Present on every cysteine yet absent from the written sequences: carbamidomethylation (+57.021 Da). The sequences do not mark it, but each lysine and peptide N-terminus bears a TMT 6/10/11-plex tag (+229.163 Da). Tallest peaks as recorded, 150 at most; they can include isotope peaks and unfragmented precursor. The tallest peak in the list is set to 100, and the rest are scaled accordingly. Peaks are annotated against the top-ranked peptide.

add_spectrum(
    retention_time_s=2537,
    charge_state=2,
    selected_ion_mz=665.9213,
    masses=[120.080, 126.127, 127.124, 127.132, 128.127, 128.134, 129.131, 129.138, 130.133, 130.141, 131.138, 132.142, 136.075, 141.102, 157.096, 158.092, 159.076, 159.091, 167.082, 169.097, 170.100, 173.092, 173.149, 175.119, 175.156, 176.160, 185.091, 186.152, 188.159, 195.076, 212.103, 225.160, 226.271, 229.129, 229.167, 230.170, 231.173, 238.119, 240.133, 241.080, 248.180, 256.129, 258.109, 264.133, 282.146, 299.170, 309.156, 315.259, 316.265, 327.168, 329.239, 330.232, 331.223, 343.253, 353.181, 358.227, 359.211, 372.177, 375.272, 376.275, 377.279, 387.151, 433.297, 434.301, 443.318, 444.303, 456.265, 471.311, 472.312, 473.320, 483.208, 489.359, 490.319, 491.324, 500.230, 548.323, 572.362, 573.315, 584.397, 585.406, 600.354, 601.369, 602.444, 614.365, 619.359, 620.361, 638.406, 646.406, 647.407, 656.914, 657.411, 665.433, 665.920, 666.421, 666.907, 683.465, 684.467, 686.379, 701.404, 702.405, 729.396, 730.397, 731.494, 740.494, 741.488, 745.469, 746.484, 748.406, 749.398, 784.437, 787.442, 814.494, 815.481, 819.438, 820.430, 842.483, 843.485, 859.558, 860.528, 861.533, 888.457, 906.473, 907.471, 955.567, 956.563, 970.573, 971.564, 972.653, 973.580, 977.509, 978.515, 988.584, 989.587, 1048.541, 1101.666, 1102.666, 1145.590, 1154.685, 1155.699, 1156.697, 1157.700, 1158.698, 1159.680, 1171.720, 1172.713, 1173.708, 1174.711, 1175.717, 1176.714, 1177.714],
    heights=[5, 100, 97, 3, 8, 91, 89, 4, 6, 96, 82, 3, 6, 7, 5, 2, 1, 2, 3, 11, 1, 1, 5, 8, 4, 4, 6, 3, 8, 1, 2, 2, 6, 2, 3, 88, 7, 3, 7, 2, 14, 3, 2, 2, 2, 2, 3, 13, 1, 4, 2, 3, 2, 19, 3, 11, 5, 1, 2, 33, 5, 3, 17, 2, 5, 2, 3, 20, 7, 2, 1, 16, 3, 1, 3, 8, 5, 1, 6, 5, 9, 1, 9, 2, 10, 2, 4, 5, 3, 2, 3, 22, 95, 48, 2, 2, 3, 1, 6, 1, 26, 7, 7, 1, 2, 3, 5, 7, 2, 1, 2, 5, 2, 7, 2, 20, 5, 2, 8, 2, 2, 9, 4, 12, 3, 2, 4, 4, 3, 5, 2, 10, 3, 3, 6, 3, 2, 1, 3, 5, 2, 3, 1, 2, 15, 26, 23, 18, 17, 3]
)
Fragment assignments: 376.275 is y1, 489.359 is y2, 602.444 is y3, 860.528 is y5, 988.584 is y6, 343.253 is b1, 471.311 is b2, 600.354 is b3, 729.396 is b4, 842.483 is b5, 955.567 is b6, 970.573 is y6-H2O, 971.564 is y6-NH3, 315.259 is a1, 443.318 is a2, 572.362 is a3, 701.404 is a4, 656.914 is precursor-H2O(2+), 657.411 is precursor-NH3(2+), 665.920 is precursor(2+), 372.177 is EEI internal, 387.151 is QEE internal, 230.170 is intact tag, 126.127 is reporter ion, 127.124 is reporter ion, 127.132 is reporter ion, 128.127 is reporter ion, 128.134 is reporter ion, 129.131 is reporter ion, 129.138 is reporter ion, 130.133 is reporter ion, 130.141 is reporter ion, 131.138 is reporter ion, 132.142 is reporter ion M+1, 231.173 is intact tag M+1, 316.265 is a1 M+1, 377.279 is y1 M+1, 472.312 is b2 M+1, 473.320 is b2 M+2, 666.421 is precursor(2+) M+1, 702.405 is a4 M+1, 730.397 is b4 M+1, 843.485 is b5 M+1, 861.533 is y5 M+1, 956.563 is b6 M+1, 989.587 is y6 M+1
Candidates: {"LQEEIIK": "45%", "LQEELLK": "45%"}
I/L variants: identical fragment masses.

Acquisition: Sample: Homo sapiens. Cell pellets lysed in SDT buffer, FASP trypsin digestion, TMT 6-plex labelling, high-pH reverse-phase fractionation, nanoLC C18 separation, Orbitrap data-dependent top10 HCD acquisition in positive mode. Recorded for this sample: strain: SaOS-2; material: osteosarcoma cells; tmt mix: MST4 overexpression and empty vector control, three replicates each. Digestion: trypsin. Instrument = Orbitrap Fusion; fragmentation = HCD.